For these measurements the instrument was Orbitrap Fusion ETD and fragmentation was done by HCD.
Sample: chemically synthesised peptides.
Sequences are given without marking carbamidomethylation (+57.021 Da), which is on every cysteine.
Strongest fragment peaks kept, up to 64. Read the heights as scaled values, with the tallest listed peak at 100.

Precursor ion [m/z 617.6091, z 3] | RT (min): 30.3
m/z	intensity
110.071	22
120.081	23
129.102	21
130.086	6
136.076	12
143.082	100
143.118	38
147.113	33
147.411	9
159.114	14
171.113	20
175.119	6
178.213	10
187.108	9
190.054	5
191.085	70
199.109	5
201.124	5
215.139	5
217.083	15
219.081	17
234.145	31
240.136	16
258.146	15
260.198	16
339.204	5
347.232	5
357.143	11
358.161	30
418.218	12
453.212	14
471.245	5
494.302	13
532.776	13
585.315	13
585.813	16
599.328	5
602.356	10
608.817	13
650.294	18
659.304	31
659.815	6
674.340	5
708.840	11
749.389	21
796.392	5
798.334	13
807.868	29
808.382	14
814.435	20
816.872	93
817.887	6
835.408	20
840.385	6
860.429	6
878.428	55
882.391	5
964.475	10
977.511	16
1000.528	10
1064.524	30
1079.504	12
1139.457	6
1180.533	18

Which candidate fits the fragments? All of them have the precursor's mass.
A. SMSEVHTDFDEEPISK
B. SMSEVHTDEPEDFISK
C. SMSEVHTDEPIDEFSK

Selected: B, SMSEVHTDEPEDFISK. Count of matched b and y ions: 11 for A, 14 for B and 12 for C.

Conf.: 0.99
Assigned peaks:
110.07,immonium H
120.08,immonium F
129.10,y1-H2O
130.09,y1-NH3
147.11,y1
191.09,a2
201.12,int(IS)
217.08,int(SE)
219.08,b2
234.15,y2
347.23,y3
418.22,y7++
453.21,int(SEVH)
494.30,y4
650.29,y11-H2O++
659.30,y11++
659.82,y11++ isotope
708.84,y12++
807.87,y14-H2O++
808.38,y14-NH3++
816.87,y14++
835.41,y7
882.39,y15++
964.48,y8
1079.50,y9
1180.53,y10